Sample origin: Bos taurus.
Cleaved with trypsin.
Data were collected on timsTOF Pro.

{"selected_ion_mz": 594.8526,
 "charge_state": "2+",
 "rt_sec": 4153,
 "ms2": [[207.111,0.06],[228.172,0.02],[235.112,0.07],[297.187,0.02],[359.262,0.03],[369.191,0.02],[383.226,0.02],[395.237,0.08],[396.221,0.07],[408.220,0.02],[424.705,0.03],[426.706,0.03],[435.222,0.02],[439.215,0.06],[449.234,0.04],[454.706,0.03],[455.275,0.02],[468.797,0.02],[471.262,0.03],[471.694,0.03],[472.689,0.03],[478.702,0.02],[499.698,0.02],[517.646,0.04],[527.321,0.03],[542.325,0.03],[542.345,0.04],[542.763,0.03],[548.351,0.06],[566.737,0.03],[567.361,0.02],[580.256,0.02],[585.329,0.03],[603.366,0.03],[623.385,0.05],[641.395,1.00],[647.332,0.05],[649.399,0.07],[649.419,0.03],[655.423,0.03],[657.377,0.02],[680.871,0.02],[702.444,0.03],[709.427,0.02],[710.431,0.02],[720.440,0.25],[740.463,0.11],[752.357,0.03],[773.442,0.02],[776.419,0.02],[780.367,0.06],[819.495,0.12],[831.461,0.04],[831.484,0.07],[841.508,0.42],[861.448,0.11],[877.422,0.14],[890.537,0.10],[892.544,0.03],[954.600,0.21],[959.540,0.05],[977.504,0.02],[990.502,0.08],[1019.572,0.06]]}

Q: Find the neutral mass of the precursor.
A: A neutral mass of 1187.691 Da follows from (m/z − 1.00728) × 2.

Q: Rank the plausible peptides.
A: SFLTVPQGLVK [almost certain, 99%]

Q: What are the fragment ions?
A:
641.395 → y6
841.508 → y8
954.600 → y9
740.463 → y7
396.221 → internal PQGL
235.112 → b2
207.111 → a2
449.234 → b4
542.325 → y10-H2O++
359.262 → y3
527.321 → y5-NH3
468.797 → y9-H2O++

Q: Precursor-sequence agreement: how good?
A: The m/z calculates to 594.8530, so the error is -0.6 ppm.

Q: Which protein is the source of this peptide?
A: Glomulin, FKBP associated protein (GLMN, E1BA27), residues 361 to 371.